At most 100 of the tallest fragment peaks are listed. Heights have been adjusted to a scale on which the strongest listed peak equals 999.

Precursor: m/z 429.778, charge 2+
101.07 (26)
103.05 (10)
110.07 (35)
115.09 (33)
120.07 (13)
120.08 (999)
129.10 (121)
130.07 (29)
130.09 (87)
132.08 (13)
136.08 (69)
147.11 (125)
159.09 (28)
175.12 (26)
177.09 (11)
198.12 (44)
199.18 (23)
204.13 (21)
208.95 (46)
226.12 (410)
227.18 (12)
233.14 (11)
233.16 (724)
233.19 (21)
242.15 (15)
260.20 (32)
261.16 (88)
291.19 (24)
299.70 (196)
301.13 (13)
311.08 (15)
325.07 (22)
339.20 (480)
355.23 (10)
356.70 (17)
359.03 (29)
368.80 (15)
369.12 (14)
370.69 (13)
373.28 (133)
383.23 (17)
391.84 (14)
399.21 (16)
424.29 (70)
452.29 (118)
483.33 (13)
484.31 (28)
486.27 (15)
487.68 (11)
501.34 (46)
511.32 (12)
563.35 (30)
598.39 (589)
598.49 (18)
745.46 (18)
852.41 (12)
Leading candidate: LFPQLIK
Reliability: 99%
Modifications: none
Monoisotopic mass: 857.5375 Da
Share of listed intensity explained: 86%
Bonds covered: 6 of 6
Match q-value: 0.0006
Protein match: Fructose-bisphosphate aldolase (ALDOA, C0H9I1)
Residues the ladder does not order: none
Fragment annotation: 101.07 imm Q, 120.08 imm F, 129.10 y1-H2O, 130.09 y1-NH3, 147.11 y1, 198.12 internal-PQ-CO, 199.18 internal-LI-CO, 226.12 internal-PQ, 227.18 internal-LI, 233.16 a2, 242.15 internal-QL, 260.20 y2, 261.16 b2, 291.19 y5-NH3²⁺, 299.70 y5²⁺, 339.20 internal-PQL, 355.23 internal-QLI, 373.28 y3, 452.29 internal-PQLI, 483.33 y4-H2O, 484.31 y4-NH3, 486.27 b4, 501.34 y4, 598.39 y5, 745.46 y6

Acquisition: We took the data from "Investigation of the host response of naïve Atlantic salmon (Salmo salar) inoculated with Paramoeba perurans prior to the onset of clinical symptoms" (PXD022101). Source species: Salmo salar. The sample: material: blood serum. Proteolysis was carried out with trypsin. The peptide ions were fragmented by HCD; the mass spectrometer was Q Exactive.